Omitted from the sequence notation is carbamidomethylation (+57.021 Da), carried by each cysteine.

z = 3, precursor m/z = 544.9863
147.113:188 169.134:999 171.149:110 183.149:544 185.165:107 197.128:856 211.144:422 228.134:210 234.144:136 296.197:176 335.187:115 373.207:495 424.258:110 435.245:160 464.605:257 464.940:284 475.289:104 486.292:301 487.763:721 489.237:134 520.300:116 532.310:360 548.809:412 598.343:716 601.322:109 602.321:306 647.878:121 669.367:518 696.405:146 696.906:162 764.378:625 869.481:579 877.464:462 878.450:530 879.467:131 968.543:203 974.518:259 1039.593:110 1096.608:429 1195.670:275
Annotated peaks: y1 +K (147.113) | y2 +S (234.144) | y5 +GLA (475.289) | y6 +G (532.310) | y7 +H (669.367) | y7++ (335.187) | y9 +SI (869.481) | y9++ (435.245) | y10 +V (968.543) | y11 +A (1039.593) | y11++ (520.300) | y12 +G (1096.608) | y12++ (548.809) | y13 +V (1195.670) | y13++ (598.343) | y14++ +V (647.878) | y15++ +P (696.405) | y15+++ (464.605) | internal VGA (228.134) | internal PVV (296.197) | internal PVVGA (424.258) | y15+++ isotope (464.940) | y15++ isotope (696.906)
Interpretation: AGLPVVGAVSIHGGLASK
Certainty: 99%
Theoretical neutral mass: 1631.9359 Da | Precursor error: +0.7 ppm | Matched intensity: 45% | Bonds covered: 12 of 17 | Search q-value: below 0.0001 | Observed mass: 1631.937 Da | Stretches of unproven order: A1-L3, S10-I11, G14-A16
Apparently also in the isolation window: LPLYDLPEK, charge 2, m/z 544.31; its peaks: b2 (211.144) | y3 (373.207) | y4 (486.292) | y5 (601.322) | b5 (602.321) | y6 (764.378) | y7 (877.464) | y8 (974.518)

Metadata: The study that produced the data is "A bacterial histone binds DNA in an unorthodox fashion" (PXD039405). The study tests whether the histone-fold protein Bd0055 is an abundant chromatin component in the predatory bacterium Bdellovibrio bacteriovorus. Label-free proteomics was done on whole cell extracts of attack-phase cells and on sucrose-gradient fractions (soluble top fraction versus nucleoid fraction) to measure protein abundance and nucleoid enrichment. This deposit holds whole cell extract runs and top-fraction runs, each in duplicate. Conditions of this sample: organism: Bdellovibrio bacteriovorus; material: cells; extract: whole cell extract; method: Q Exactive, HCD, 120 min gradient. Protease: trypsin. The technique used to fragment the peptides was HCD.